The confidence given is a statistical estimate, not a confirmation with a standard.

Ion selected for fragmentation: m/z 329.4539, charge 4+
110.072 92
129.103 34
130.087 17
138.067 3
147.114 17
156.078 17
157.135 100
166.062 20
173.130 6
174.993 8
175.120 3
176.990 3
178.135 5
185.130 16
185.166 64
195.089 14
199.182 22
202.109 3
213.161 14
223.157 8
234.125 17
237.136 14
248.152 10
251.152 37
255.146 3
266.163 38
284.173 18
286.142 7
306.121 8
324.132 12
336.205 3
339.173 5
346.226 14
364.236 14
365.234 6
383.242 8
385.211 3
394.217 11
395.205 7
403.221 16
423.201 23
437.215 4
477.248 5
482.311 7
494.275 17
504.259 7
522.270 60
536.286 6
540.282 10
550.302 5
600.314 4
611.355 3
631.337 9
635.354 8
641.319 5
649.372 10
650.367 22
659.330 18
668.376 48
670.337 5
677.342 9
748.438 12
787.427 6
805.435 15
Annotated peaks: 147.11 -> y1; 284.17 -> y2; 383.24 -> y3; 482.31 -> y4; 611.36 -> y5; 668.38 -> y6; 805.44 -> y7; 403.22 -> y7^2; 185.13 -> b2; 129.10 -> y1-18; 130.09 -> y1-17; 266.16 -> y2-18; 365.23 -> y3-18; 650.37 -> y6-18; 787.43 -> y7-18; 394.22 -> y7-18^2; 157.14 -> a2; 286.14 -> GEV internal; 306.12 -> HGE-18 internal; 324.13 -> HGE internal; 336.21 -> VVH internal; 364.24 -> LIH internal; 385.21 -> GEVV internal; 423.20 -> HGEV internal; 437.22 -> IHGE internal; 110.07 -> H immonium
Putative IDs:
#1 ALVLIHGEVVHK, 99%
Modified residues: none; Molecular formula: C61H103N17O15; Mass error: +3.4 ppm; Bond coverage: 8 of 11; Source protein: Phytanoyl-CoA dioxygenase domain-containing protein 1 (PHYHD1, Q5SRE7); Location: 236-247; Protein's organism: Homo sapiens; Measured neutral mass: 1313.786 Da; Order not fixed by the main ion series: A1-L2, V3-I5

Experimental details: Source organism: Homo sapiens. Fragmentation by HCD.